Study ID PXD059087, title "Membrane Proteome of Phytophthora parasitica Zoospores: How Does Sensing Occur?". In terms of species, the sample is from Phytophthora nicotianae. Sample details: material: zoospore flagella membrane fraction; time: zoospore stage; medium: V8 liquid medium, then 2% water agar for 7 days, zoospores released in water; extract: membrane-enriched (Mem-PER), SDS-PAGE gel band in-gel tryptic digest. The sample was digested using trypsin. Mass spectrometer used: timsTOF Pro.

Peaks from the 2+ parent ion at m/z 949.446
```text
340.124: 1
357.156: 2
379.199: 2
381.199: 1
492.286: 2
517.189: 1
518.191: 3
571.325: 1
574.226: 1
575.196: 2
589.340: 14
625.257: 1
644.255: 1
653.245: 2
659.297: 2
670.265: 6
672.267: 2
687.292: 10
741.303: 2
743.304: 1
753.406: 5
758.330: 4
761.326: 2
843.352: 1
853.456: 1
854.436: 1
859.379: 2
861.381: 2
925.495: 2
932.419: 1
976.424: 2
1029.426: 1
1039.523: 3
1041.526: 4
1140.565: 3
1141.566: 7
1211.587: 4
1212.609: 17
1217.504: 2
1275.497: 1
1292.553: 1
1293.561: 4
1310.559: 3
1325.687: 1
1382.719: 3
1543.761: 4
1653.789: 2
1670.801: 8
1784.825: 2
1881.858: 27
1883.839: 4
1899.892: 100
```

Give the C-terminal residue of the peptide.
Lysine [K].

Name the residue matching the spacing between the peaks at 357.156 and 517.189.
The match is cysteine (C) with carbamidomethylation: gap 160.033, residue mass 160.031.

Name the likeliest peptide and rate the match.
NNQC[Carbamidomethyl]GIATDATYPIMTK [99%]

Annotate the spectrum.
y3 at 379.199, y4 at 492.286, y5 at 589.340, y7 at 853.456, y9 at 1039.523, y10 at 1140.565, y11 at 1211.587, b3 at 357.156, b4 at 517.189, b6 at 687.292, b7 at 758.330, b8 at 859.379, y5-H2O at 571.325, b3-NH3 at 340.124, b6-NH3 at 670.265, b7-NH3 at 741.303, b12-NH3 at 1292.553, a6 at 659.297